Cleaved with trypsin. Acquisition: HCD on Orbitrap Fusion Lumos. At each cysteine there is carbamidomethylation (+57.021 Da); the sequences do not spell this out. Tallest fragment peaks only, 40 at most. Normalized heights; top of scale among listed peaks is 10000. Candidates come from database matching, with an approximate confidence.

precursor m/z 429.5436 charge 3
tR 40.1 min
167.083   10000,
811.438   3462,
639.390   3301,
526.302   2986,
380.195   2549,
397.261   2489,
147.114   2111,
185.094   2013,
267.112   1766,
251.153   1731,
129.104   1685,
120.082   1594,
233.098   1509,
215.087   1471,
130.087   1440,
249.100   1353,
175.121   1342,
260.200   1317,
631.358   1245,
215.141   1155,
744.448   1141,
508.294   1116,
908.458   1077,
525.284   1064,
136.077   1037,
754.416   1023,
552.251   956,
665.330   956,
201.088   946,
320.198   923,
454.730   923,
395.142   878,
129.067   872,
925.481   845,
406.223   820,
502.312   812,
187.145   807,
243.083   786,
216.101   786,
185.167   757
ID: EMTNGDLEHLK
How sure: 99%
Modified residues: none; Formula: C53H87N15O20S; Monoisotopic mass: 1285.5973 Da; Explained intensity: 55%; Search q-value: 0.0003; Neutral mass: 1285.609 Da; Order not fixed by the main ion series: E1-T3
Peak labels: 129.104 = y1-H2O; 130.087 = y1-NH3; 147.114 = y1; 216.101 = int. TN; 233.098 = a2; 243.083 = b2-H2O; 249.100 = int. EH-H2O; 251.153 = int. HL; 260.200 = y2; 267.112 = int. EH; 320.198 = y5^2; 380.195 = int. LEH; 397.261 = y3; 406.223 = y7^2; 454.730 = y8-NH3^2; 508.294 = y4-H2O; 526.302 = y4; 639.390 = y5; 754.416 = y6; 811.438 = y7; 908.458 = y8-NH3; 925.481 = y8